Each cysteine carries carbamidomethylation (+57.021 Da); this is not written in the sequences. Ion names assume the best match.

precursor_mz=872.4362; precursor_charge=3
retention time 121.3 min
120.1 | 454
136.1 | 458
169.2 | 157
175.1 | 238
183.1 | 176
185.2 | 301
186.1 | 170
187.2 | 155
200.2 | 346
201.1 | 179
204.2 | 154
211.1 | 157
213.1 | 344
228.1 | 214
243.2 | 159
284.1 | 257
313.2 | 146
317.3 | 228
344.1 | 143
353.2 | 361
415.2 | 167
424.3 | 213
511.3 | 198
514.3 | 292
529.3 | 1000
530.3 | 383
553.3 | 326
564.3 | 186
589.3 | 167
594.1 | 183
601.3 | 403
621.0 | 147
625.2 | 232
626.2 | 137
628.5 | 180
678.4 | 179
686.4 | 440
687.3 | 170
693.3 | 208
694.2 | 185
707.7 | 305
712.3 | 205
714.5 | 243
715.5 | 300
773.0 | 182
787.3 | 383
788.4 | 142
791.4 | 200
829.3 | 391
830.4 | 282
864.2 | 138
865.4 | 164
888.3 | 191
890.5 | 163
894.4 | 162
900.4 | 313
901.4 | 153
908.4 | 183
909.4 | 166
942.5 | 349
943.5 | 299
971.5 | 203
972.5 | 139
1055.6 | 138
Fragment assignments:
- y2, 204.2
- y3, 317.3
- y5, 529.3
- y6, 628.5
- y8, 829.3
- y9, 942.5
- y10, 1055.6
- y11^2, 594.1
- b2, 228.1
- b6, 712.3
- b16^2, 894.4
- y5-H2O, 511.3
- b2-NH3, 211.1
- b8-NH3, 865.4
- a2, 200.2
- y4-NH3 or y8^2, 415.2
- y7 or b13^2, 715.5
- immonium F, 120.1
- y5+i, 530.3
Candidate sequences:
1. NIM[Oxidation]EAHGLTNANFMIINSVPDLGK | fair, 65%
2. NIMEAHGLTNANFM[Oxidation]IINSVPDLGK | speculative, 25%
These differ only in where the modification sits.
From protein: Uncharacterized protein (SPN3US_0022, G5DEB5) | Location: 150-173 | Protein's organism: Salmonella phage

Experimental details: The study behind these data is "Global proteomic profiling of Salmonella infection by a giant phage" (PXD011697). The sample analysed here came from Salmonella phage SPN3US. Sample conditions: material: cells; medium: M9CA medium with glucose. The peptides result from digestion with trypsin. Tandem mass spectra were obtained on Orbitrap Fusion Lumos. Fragment tolerance: 0.5 m/z.